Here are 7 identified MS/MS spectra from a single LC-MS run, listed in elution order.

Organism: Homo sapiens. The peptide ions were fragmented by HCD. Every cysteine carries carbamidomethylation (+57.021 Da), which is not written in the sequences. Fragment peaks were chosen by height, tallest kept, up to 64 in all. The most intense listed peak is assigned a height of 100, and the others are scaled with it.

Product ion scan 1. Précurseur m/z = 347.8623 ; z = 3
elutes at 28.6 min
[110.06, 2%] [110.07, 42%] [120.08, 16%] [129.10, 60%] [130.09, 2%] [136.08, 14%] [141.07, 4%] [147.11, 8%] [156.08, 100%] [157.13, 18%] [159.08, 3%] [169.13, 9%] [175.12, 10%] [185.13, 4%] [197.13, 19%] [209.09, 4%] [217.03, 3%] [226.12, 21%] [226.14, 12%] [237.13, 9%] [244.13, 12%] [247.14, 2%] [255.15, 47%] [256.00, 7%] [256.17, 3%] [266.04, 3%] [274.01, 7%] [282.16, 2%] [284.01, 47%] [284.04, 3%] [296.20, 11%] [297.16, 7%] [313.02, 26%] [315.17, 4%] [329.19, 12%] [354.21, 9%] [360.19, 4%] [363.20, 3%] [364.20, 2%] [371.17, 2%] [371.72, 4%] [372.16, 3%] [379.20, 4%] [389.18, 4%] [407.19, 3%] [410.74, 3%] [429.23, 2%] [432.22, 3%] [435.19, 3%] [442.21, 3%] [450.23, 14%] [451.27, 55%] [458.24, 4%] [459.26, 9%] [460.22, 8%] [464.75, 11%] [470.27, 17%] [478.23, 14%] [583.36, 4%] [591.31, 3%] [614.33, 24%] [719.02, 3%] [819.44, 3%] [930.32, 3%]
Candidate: LADKYPVVH, 99%
What each peak is:
  156.08 y1
  255.15 y2
  354.21 y3
  451.27 y4
  226.14 y4++
  614.33 y5
  371.72 y6++
  429.23 y7++
  464.75 y8++
  185.13 b2
  591.31 b5
  237.13 y2-H2O
  363.20 y6-NH3++
  157.13 a2
  169.13 internal PV-CO
  197.13 internal PV
  244.13 internal DK
  296.20 internal PVV
  315.17 internal ADK
  360.19 internal YPV
  407.19 internal DKY
  459.26 internal YPVV
  478.23 internal ADKY
  110.07 Imm-H
  136.08 Imm-Y

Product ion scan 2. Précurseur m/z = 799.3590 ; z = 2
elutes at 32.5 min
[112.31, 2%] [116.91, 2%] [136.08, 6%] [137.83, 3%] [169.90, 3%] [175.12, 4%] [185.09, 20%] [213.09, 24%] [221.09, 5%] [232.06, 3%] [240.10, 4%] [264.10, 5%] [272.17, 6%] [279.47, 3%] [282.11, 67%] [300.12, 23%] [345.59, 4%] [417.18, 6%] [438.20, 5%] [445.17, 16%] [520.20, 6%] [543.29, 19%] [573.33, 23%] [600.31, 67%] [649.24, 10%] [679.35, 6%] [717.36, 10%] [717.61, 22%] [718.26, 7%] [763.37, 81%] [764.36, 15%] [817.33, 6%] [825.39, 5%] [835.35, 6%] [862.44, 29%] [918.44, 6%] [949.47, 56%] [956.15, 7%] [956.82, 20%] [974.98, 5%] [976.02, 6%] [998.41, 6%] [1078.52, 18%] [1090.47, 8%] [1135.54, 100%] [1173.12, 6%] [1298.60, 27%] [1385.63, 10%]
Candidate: N[+0.9840]PSYGESVYGPSSPR, 99%
What each peak is:
  175.12 y1
  272.17 y2
  543.29 y5
  600.31 y6
  763.37 y7
  862.44 y8
  949.47 y9
  1078.52 y10
  1135.54 y11
  1298.60 y12
  1385.63 y13
  213.09 b2
  300.12 b3
  520.20 b5
  649.24 b6
  835.35 b8
  998.41 b9
  282.11 b3-H2O
  445.17 b4-H2O
  718.26 b7-H2O
  817.33 b8-H2O
  185.09 a2
  221.09 internal YG
  136.08 Imm-Y

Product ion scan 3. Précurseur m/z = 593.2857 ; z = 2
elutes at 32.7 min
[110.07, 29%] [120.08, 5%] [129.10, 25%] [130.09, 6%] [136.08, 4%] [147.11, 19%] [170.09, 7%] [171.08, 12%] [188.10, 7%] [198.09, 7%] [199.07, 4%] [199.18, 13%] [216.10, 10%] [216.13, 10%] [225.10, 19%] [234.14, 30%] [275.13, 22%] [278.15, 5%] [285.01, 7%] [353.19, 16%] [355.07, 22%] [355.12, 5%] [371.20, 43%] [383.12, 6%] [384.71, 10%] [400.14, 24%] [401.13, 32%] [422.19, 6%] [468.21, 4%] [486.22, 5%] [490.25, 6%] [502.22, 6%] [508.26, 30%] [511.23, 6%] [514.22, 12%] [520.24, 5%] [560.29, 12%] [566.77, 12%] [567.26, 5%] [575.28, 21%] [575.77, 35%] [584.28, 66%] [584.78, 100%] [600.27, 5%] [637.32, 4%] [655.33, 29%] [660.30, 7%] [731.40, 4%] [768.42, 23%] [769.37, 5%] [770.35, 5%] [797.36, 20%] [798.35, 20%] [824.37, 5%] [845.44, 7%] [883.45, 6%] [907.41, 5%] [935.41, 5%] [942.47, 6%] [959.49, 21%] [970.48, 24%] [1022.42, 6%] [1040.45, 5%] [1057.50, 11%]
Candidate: QSSDLFHHSK, 99%
What each peak is:
  147.11 y1
  234.14 y2
  371.20 y3
  508.26 y4
  655.33 y5
  768.42 y6
  384.71 y6++
  883.45 y7
  970.48 y8
  1057.50 y9
  216.10 b2
  520.24 b9++
  129.10 y1-H2O
  130.09 y1-NH3
  216.13 y2-H2O
  353.19 y3-H2O
  490.25 y4-H2O
  637.32 y5-H2O
  198.09 b2-H2O
  199.07 b2-NH3
  400.14 b4-H2O
  401.13 b4-NH3
  514.22 b5-NH3
  660.30 b6-H2O
  797.36 b7-H2O
  798.35 b7-NH3
  935.41 b8-NH3
  1022.42 b9-NH3
  511.23 b9-H2O++
  188.10 a2
  584.28 precursor-H2O++
  584.78 precursor-NH3++
  225.10 internal HS
  275.13 internal HH
  422.19 internal FHH
  110.07 Imm-H
  120.08 Imm-F

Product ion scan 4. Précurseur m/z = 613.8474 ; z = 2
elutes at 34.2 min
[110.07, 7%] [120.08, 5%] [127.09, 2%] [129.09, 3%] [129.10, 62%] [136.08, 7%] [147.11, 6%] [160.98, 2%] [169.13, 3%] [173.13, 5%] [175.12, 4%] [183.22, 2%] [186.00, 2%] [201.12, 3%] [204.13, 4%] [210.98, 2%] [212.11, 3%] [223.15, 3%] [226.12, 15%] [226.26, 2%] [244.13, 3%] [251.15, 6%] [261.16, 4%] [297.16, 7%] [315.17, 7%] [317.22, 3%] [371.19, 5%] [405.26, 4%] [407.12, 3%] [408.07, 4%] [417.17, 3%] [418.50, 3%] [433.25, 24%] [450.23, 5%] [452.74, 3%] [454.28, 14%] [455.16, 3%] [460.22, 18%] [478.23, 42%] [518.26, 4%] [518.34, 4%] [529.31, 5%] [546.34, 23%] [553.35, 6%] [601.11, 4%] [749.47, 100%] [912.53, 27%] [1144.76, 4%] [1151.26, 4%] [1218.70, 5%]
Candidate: ADKYPVVHIGK, 99%
What each peak is:
  147.11 y1
  204.13 y2
  317.22 y3
  454.28 y4
  553.35 y5
  749.47 y7
  912.53 y8
  315.17 b3
  478.23 b4
  129.10 y1-H2O
  297.16 b3-H2O
  460.22 b4-H2O
  450.23 a4
  223.15 internal HI-CO
  244.13 internal DK
  251.15 internal HI
  433.25 internal PVVH
  546.34 internal PVVHI
  110.07 Imm-H
  136.08 Imm-Y

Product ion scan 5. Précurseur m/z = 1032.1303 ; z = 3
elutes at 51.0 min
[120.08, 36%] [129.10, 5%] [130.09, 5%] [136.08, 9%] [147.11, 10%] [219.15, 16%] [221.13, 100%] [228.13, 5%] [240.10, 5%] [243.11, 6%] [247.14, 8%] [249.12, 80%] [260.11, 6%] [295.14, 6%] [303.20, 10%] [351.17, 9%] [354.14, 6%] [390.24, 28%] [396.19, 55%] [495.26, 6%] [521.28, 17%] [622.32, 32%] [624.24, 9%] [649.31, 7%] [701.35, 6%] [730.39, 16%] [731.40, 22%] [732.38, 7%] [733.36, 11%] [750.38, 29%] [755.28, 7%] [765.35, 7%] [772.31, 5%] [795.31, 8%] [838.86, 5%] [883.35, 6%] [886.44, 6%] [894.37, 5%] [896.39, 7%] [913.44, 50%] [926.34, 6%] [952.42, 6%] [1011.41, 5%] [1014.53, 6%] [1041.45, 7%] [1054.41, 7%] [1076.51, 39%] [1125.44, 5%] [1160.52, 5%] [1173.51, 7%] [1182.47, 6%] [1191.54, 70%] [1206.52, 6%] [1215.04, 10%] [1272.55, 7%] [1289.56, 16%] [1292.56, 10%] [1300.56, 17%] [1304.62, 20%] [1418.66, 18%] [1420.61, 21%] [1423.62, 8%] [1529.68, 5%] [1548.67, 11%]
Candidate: TFFVGNPEHMEMQQNLDYYQTMSGVK, 99%
What each peak is:
  147.11 y1
  303.20 y3
  390.24 y4
  521.28 y5
  622.32 y6
  750.38 y7
  913.44 y8
  1076.51 y9
  1191.54 y10
  1304.62 y11
  1418.66 y12
  1215.04 y20++
  1300.56 y22++
  1423.62 y24++
  249.12 b2
  396.19 b3
  495.26 b4
  1160.52 b10
  1289.56 b11
  1420.61 b12
  1548.67 b13
  838.86 b14++
  952.42 b16++
  129.10 y1-H2O
  130.09 y1-NH3
  732.38 y7-H2O
  733.36 y7-NH3
  1173.51 y10-H2O
  1529.68 y13-NH3
  765.35 y13-NH3++
  1206.52 y20-NH3++
  649.31 b6-NH3
  221.13 a2
  219.15 internal FV-CO
  228.13 internal NL
  243.11 internal QN
  247.14 internal FV
  260.11 internal MQ
  295.14 internal FF
  624.24 internal PEHME
  120.08 Imm-F
  136.08 Imm-Y

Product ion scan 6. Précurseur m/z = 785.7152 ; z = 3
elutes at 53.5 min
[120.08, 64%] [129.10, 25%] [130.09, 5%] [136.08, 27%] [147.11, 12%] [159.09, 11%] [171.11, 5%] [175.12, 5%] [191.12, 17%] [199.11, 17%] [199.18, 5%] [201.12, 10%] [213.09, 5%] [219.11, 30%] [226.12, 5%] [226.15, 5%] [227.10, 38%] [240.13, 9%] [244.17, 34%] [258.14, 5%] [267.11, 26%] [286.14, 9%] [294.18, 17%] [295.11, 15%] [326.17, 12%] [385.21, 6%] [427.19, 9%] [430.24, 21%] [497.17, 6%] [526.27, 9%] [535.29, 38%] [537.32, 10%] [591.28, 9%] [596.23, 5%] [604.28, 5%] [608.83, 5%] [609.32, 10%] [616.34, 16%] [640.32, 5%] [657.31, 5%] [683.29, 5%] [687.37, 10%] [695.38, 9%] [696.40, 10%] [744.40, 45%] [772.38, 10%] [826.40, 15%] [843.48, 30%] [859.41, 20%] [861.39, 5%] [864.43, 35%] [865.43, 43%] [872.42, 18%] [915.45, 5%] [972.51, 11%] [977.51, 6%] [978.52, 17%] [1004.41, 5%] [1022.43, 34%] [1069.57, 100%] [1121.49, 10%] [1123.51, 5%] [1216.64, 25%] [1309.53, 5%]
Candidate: YMSDVSAGGATVFPEVGASVWPK, 99%
What each peak is:
  147.11 y1
  244.17 y2
  430.24 y3
  616.34 y5
  687.37 y6
  744.40 y7
  843.48 y8
  972.51 y9
  1069.57 y10
  535.29 y10++
  1216.64 y11
  608.83 y11++
  295.11 b2
  497.17 b4
  596.23 b5
  129.10 y1-H2O
  130.09 y1-NH3
  226.15 y2-H2O
  1022.43 b11-H2O
  1121.49 b12-H2O
  267.11 a2
  199.11 internal PE-CO
  201.12 internal TV
  227.10 internal PE
  240.13 internal VSA-H2O
  258.14 internal VSA
  286.14 internal EVG
  326.17 internal PEV
  120.08 Imm-F
  136.08 Imm-Y
  159.09 Imm-W

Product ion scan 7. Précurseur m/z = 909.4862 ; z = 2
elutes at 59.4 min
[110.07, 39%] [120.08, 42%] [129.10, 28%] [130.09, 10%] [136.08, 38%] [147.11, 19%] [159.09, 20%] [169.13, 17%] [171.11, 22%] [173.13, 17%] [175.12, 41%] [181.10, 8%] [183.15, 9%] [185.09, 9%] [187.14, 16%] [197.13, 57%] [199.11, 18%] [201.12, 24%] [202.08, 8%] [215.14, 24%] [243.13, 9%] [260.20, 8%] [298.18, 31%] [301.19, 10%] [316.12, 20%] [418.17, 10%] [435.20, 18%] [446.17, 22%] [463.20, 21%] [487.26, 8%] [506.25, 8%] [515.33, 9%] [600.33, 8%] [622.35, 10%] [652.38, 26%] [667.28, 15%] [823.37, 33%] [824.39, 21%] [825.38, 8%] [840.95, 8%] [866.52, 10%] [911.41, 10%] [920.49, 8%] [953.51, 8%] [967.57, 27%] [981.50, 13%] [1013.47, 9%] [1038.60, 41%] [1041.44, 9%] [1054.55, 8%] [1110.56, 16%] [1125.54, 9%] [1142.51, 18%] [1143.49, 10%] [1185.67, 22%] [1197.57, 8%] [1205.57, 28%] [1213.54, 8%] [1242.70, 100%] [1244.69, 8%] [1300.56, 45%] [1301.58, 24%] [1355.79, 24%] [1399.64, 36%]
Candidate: NSGGFIGFATTIHQIVR, 99%
What each peak is:
  175.12 y1
  515.33 y4
  652.38 y5
  866.52 y7
  967.57 y8
  1038.60 y9
  1185.67 y10
  1242.70 y11
  1355.79 y12
  202.08 b2
  316.12 b4
  463.20 b5
  446.17 b5-NH3
  435.20 a5
  110.07 Imm-H
  120.08 Imm-F